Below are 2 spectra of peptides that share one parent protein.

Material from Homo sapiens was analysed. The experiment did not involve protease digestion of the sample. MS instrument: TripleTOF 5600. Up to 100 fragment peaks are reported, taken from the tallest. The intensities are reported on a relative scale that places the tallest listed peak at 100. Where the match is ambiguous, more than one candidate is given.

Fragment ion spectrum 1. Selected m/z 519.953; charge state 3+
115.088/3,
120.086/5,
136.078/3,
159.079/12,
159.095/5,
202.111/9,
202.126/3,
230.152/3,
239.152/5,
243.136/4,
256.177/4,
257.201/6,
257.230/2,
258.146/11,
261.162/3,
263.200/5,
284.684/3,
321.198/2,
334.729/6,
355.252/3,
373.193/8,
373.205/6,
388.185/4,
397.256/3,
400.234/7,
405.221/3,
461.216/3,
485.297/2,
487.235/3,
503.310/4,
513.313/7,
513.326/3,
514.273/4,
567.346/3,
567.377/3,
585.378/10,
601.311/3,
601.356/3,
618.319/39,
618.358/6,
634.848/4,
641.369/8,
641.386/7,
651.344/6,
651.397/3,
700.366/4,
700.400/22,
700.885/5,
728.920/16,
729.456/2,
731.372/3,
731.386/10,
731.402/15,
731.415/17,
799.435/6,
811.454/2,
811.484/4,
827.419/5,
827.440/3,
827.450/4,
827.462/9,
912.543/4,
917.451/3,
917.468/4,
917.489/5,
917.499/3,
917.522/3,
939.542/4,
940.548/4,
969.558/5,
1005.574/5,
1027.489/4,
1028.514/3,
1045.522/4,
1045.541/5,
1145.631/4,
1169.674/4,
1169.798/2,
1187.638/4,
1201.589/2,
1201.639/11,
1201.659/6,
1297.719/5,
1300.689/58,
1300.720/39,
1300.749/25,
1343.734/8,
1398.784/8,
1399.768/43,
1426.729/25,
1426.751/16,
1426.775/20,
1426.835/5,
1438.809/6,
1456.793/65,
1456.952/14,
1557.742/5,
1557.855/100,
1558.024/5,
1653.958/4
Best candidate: TGVVRQWLSRGGEI
Conf.: 99%
Peaks accounted for:
618.319	y6
731.402	y7
917.489	y8
1045.541	y9
1201.639	y10
1300.720	y11
1399.768	y12
700.400	y12(2+)
1456.793	y13
159.079	b2
258.146	b3
513.313	b5
641.369	b6
827.450	b7
940.548	b8
1297.719	b12
1426.751	b13
243.136	y2-18
1028.514	y9-17
1438.809	y13-18
405.221	b7-18(2+)
230.152	a3
912.543	a8
514.273	prec-17(3+)
1557.855	prec

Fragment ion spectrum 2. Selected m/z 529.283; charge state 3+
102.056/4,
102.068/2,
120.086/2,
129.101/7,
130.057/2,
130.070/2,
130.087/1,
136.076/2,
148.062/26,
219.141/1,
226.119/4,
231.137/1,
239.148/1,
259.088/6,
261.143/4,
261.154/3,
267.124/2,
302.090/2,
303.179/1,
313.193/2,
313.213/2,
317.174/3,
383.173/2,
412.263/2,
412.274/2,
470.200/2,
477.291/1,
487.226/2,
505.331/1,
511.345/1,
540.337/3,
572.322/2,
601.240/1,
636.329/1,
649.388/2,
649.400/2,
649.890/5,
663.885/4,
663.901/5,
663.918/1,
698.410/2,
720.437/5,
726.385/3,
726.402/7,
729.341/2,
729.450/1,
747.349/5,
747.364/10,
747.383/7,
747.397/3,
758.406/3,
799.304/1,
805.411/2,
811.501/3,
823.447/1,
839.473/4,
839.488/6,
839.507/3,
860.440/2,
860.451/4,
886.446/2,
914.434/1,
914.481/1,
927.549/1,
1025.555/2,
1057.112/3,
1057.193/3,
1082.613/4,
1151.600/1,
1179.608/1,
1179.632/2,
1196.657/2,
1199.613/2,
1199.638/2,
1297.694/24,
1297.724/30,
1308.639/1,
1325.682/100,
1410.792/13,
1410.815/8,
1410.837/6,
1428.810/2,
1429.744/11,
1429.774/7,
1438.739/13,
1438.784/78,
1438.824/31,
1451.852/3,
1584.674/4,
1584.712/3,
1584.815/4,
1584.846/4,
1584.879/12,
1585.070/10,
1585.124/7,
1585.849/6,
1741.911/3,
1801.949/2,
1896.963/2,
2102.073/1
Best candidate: GVVRQWLSRGGEIE
Conf.: 99%
Peaks accounted for:
148.062	y1
261.143	y2
747.364	y7
860.451	y8
1429.744	y12
412.263	b4
726.402	b6
839.488	b7
1082.613	b9
1196.657	b11
1325.682	b12
1438.784	b13
729.341	y7-18
1179.632	b11-17
129.101	a2
698.410	a6
1410.792	a13
102.056	immonium E

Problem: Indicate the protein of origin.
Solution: Transforming growth factor beta-1 proprotein (TGFB1, P01137).

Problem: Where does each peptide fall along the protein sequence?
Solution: TGVVRQWLSRGGEI (201-214), GVVRQWLSRGGEIE (202-215).

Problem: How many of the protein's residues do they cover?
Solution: 15 out of 390 residues (4%).